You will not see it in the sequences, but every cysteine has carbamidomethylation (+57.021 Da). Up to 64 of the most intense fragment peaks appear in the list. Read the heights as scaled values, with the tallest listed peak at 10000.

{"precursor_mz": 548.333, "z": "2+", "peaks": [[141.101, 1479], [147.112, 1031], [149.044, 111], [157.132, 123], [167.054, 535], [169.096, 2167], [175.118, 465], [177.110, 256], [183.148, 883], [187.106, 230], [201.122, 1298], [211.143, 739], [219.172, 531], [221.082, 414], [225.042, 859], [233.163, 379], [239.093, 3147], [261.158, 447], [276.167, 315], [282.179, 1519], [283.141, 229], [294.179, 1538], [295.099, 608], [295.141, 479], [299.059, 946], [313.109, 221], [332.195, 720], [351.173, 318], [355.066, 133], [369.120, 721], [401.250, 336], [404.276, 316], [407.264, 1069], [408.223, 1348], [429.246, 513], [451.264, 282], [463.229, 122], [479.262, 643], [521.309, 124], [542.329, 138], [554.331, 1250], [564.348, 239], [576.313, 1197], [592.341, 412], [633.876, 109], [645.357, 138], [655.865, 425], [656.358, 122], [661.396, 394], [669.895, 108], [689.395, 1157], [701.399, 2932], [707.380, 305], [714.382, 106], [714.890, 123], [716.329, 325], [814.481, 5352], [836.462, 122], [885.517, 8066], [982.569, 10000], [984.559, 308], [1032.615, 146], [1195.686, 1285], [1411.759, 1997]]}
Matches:
1. LPALFFLFK (fairly confident, 90%)
2. LPAIFFLFK (doubtful, 5%)
Modified residues: none | Calculated mass: 1094.6528 Da | Bonds covered: 8 of 8 | Measured neutral mass: 1094.651 Da | Order not fixed by the main ion series: none
Peak annotations, assuming the first: PA-28 internal (141.10); y1 (147.11); PA internal (169.10); a2 (183.15); b2 (211.14); LF-28 internal (233.16); LF internal (261.16); y2-18 (276.17); b3 (282.18); y2 (294.18); FF internal (295.14); ALF internal (332.20); y3 (407.26); LFF internal (408.22); PALF internal (429.25); ALFF internal (479.26); LFFL internal (521.31); b5 (542.33); y4 (554.33); PALFF internal (576.31); b6 (689.40); y5 (701.40); y6 (814.48); y7 (885.52); y8 (982.57)

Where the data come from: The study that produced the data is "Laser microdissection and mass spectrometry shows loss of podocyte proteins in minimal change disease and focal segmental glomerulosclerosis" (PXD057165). The sample under study is from Homo sapiens. The sample: material: kidney glomeruli (laser-microdissected, FFPE biopsy); clinical group: membranous nephropathy. The proteins had been digested by trypsin. Data acquired on Q Exactive.